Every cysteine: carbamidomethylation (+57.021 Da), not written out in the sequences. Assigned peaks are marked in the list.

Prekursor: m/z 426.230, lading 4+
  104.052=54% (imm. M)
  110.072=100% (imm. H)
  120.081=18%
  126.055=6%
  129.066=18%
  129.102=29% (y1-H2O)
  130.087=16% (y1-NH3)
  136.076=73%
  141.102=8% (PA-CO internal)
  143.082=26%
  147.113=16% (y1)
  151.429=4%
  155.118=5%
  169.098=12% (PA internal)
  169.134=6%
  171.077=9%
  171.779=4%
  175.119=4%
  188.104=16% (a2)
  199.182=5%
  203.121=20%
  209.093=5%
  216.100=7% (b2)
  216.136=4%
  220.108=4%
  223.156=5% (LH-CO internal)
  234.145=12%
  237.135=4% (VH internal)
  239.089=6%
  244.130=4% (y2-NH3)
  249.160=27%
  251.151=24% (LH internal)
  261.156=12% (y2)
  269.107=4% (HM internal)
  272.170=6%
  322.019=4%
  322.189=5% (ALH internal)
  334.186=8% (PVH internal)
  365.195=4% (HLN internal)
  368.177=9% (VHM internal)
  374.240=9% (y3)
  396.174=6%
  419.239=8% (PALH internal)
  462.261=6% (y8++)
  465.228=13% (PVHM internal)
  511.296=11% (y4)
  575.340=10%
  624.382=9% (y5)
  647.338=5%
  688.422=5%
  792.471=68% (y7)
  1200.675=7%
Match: NTPVHMVMPALHLNK [almost certain]
PTMs: none; Chemical formula: C75H124N22O19S2; Calculated mass: 1700.8855 Da; Matched intensity: 61%; Cleavages seen: 8 of 14; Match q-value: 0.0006; Order not shown by the fragments: N1-T2, P3-V7, P9-A10

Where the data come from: Sample conditions: organism: Treponema pedis; material: cell pellet. The digest was prepared with trypsin. What were the spectra measured on? Q Exactive.